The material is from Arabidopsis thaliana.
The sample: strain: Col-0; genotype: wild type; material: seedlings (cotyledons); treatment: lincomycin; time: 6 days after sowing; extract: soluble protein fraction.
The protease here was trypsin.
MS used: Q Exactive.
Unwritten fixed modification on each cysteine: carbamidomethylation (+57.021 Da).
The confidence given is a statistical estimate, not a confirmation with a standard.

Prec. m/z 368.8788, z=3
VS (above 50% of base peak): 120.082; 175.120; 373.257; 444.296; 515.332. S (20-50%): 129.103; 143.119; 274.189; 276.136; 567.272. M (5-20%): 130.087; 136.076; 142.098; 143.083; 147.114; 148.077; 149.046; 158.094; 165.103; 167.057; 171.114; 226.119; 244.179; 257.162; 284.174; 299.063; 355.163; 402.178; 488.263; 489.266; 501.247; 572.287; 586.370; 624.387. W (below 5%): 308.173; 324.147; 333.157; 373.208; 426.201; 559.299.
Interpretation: FQGSVAAAVVR (0.99)
Calculated mass: 1103.6087 Da; Matched intensity: 69%; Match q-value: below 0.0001; Neutral mass: 1103.615 Da; Stretches of unproven order: F1-Q2, S4-V5
Annotated peaks:
120.082  imm. F
143.083  internal AA
143.119  internal VA-28
158.094  y1-17
171.114  internal VA
175.120  y1
257.162  y2-17
274.189  y2
276.136  b2
333.157  b3
373.257  y3
402.178  b4-18
444.296  y4
501.247  b5-18
515.332  y5
572.287  b6-18
586.370  y6